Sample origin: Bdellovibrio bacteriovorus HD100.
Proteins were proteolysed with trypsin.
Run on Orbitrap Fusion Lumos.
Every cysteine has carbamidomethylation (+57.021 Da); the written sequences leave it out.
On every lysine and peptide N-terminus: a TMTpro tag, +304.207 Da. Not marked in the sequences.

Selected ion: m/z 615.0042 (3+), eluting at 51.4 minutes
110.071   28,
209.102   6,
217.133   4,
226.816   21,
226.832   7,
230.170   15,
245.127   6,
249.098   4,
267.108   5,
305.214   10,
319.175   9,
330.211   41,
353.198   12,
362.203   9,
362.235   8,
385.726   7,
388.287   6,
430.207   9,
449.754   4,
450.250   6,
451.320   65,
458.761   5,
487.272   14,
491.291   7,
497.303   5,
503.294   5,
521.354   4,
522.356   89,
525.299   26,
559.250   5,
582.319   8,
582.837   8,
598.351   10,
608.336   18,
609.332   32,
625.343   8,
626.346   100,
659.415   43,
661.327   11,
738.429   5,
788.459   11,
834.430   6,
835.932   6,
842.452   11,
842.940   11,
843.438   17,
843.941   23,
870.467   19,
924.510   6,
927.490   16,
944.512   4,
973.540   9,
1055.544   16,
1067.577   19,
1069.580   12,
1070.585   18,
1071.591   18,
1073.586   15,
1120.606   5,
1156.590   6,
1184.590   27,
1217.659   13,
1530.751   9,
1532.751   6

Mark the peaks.
626.346 b3; 522.356 y2; 451.320 y1; 659.415 y3; 330.211 y3^2+; 609.332 y8^2+; 110.071 H immonium; 1184.590 b8; 525.299 b2; 870.467 b5; 608.336 b3-H2O; 1055.544 b7; 927.490 b6; 487.272 y6^2+; 1217.659 y8; 788.459 y4; 661.327 b9^2+; 305.214 cleaved tag; 598.351 a3; 430.207 internal PFGQ; 973.540 y6; 362.235 b1; 385.726 y4-H2O^2+; 1156.590 a8; 245.127 internal PF; 209.102 internal HA; 450.250 y5-NH3^2+; 497.303 a2; 1120.606 y7; 267.108 internal EH; 559.250 internal PFGQE; 458.761 y5^2+; 217.133 internal PF-CO; 449.754 y5-H2O^2+; 249.098 internal EH-H2O

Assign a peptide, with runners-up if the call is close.
GYTPFGQEHAK
How sure: high, 99%

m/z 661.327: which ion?
Peak at m/z 661.327, assigned b9^2+: the first 9 residues (GYTPFGQEH), charge 2+.